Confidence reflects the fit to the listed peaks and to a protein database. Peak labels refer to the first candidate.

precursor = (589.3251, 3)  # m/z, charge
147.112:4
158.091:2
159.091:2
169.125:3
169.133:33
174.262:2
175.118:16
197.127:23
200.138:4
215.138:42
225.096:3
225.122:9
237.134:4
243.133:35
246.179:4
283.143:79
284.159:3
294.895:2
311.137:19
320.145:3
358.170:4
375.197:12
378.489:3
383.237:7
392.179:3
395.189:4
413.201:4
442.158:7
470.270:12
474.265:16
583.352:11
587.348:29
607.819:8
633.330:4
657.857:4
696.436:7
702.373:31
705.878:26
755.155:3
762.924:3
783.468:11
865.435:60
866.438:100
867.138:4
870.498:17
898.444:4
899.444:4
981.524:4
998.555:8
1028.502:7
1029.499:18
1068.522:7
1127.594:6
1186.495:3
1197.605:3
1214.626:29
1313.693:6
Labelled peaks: 147.112 y1; 215.138 a2; 225.122 b2-H2O; 243.133 b2; 246.179 y2; 284.159 int PVS; 383.237 y3; 413.201 int PVSE; 470.270 y4; 583.352 y5; 607.819 y11^2+; 696.436 y6; 705.878 y13^2+; 783.468 y7; 870.498 y8; 981.524 y9-NH3; 998.555 y9; 1127.594 y10; 1197.605 y11-NH3; 1214.626 y11; 1313.693 y12
Leading candidate: ELIPVSEQSSLLSHVK (99%)
Chemical formula: C78H132N20O26 | Theoretical neutral mass: 1764.9622 Da | Explained intensity: 33% | Bonds covered: 14 of 15 | Organism: Flavobacterium johnsoniae

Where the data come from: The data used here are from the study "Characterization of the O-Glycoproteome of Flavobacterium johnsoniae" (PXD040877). The origin of the sample is Flavobacterium johnsoniae UW101. Experimental condition: strain: UW101; material: soluble fraction; extract: SDS-PAGE gel bands, trypsin digest. The digesting enzyme was trypsin. MS instrument: Orbitrap Fusion Lumos.